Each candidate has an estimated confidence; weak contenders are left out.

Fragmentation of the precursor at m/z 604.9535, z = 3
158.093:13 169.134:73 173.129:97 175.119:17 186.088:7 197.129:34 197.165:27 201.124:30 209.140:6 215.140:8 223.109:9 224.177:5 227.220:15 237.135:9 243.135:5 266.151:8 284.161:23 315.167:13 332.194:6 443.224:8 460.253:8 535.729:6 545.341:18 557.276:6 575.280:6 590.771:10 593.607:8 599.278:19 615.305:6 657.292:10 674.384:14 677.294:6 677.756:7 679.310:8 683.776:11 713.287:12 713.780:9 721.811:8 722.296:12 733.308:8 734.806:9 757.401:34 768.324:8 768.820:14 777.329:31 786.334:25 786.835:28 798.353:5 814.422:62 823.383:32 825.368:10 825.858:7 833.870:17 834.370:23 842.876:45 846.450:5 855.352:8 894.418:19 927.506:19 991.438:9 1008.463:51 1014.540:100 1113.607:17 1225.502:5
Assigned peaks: y3 +NAK = 332.194; y4 +Q = 460.253; y5 +D = 575.280; y7 +IE[Cation:K] = 855.352; y11(2+) = 657.292; y12(2+) +E = 721.811; y13(2+) +E = 786.334; y14(2+) +I = 842.876; b5 = 615.305; b11(2+) = 677.294; b13(2+) +QN = 798.353; b14(2+) +A = 833.870; y2-17 = 201.124; y3-17 = 315.167; y4-17 = 443.224; y5-18 = 557.276; y10-18(2+) = 590.771; y13-18(2+) = 777.329; y14-17(2+) = 834.370; b2-18 = 224.177; b14-17(2+) = 825.368; p-17(3+) = 599.278; y13(2+) 13C = 786.835
Putative peptide: KIEEDLMVIEDQNAK + a potassium ion in place of a proton (+37.956 Da) (site open) (prob. 90%)
Protein's organism: Danio rerio
Observed mass: 1811.839 Da

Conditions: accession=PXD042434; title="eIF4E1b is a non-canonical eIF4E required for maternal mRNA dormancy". In terms of species, the sample is from Danio rerio. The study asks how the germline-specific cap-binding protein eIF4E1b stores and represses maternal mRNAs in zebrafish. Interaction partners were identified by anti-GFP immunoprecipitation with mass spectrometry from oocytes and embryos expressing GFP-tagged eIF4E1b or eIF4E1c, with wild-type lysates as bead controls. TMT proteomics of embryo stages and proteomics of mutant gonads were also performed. The protein sample was treated with trypsin for digestion. MS/MS fragmentation: HCD.